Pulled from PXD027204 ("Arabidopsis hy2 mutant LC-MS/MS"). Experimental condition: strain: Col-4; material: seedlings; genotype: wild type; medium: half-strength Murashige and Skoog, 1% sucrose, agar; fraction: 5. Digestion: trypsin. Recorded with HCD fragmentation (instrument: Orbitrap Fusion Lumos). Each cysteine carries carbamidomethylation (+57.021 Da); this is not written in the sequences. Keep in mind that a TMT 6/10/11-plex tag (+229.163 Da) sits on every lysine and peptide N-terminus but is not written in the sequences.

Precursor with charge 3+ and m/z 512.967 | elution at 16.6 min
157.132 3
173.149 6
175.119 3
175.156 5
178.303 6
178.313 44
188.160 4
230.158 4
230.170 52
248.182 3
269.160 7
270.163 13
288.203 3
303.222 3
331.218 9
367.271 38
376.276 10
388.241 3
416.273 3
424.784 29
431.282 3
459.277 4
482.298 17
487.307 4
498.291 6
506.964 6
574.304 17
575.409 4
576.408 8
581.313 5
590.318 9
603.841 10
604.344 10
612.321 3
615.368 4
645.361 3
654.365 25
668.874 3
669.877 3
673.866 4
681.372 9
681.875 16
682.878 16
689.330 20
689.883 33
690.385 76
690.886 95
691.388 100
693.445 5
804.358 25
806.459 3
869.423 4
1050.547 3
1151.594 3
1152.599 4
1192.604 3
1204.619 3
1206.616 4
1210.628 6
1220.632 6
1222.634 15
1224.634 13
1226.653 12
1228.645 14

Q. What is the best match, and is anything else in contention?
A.
  TGADDDKK 0.99

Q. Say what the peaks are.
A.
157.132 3 n/a
173.149 6 n/a
175.119 3 n/a
175.156 5 n/a
178.303 6 n/a
178.313 44 n/a
188.160 4 n/a
230.158 4 n/a
230.170 52 intact tag
248.182 3 n/a
269.160 7 n/a
270.163 13 n/a
288.203 3 n/a
303.222 3 a1
331.218 9 b1
367.271 38 y2(2+)
376.276 10 y1
388.241 3 b2
416.273 3 y3-17(2+)
424.784 29 y3(2+)
431.282 3 a3
459.277 4 b3
482.298 17 y4(2+)
487.307 4 n/a
498.291 6 n/a
506.964 6 p-18(3+)
574.304 17 b4
575.409 4 n/a
576.408 8 n/a
581.313 5 b7(2+)
590.318 9 n/a
603.841 10 y7(2+)
604.344 10 y7(2+) 13C
612.321 3 n/a
615.368 4 n/a
645.361 3 n/a
654.365 25 n/a
668.874 3 n/a
669.877 3 n/a
673.866 4 n/a
681.372 9 n/a
681.875 16 n/a
682.878 16 n/a
689.330 20 b5
689.883 33 n/a
690.385 76 n/a
690.886 95 n/a
691.388 100 n/a
693.445 5 n/a
804.358 25 b6
806.459 3 n/a
869.423 4 n/a
1050.547 3 n/a
1151.594 3 n/a
1152.599 4 n/a
1192.604 3 n/a
1204.619 3 n/a
1206.616 4 n/a
1210.628 6 n/a
1220.632 6 n/a
1222.634 15 n/a
1224.634 13 n/a
1226.653 12 n/a
1228.645 14 n/a

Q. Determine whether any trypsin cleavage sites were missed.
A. Yes: after K7 (1 in all).

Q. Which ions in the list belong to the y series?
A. y1, y2, y3, y4 and y7.